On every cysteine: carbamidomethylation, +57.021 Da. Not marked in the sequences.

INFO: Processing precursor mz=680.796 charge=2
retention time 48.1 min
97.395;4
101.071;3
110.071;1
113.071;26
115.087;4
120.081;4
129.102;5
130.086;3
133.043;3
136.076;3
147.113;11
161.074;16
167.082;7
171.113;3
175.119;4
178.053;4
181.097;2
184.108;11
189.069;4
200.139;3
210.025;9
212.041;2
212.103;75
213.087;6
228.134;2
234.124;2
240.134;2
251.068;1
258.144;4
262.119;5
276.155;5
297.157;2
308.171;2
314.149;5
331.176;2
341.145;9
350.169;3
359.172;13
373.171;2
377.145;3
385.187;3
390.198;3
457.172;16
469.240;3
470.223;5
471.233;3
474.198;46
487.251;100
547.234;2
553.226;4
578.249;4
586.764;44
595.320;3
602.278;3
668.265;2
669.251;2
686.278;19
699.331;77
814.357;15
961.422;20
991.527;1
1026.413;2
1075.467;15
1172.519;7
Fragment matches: {"120.081": "immonium F", "129.102": "y1-H2O", "130.086": "y1-NH3", "147.113": "y1", "161.074": "a2", "184.108": "PN-CO internal", "189.069": "b2", "212.103": "PN internal", "213.087": "DP internal", "234.124": "NF-CO internal", "258.144": "y2-H2O", "262.119": "NF internal", "276.155": "y2", "341.145": "PNE internal", "350.169": "y6²⁺", "359.172": "PNF internal", "373.171": "y3-NH3", "377.145": "NFD internal", "390.198": "y3", "469.240": "y4-H2O", "470.223": "y4-NH3", "474.198": "PNFD internal", "487.251": "y4", "547.234": "b5", "553.226": "PDPNE internal", "578.249": "y10-NH3²⁺", "586.764": "y10²⁺", "602.278": "y5", "686.278": "PNFDPD internal", "699.331": "y6", "814.357": "y7", "961.422": "y8", "1075.467": "y9", "1172.519": "y10"}
Sequence: GMPNFDPDPNEK
Confidence in the match: 0.99
Modified residues: none | Molecular formula: C58H85N15O21S | Intensity explained: 81% | Cleavages seen: 10 of 11 | Measured neutral mass: 1359.577 Da | Termini: one end was not made by the enzyme | Residues the ladder does not order: G1-M2

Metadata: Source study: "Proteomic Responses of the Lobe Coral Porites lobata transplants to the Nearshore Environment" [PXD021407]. Sample species: Porites lobata. Recorded for this sample: material: coral fragment; extract: host S9 post-mitochondrial protein fraction, tryptic digest. The protease used was trypsin. Note that the data were acquired on Q Exactive with HCD fragmentation.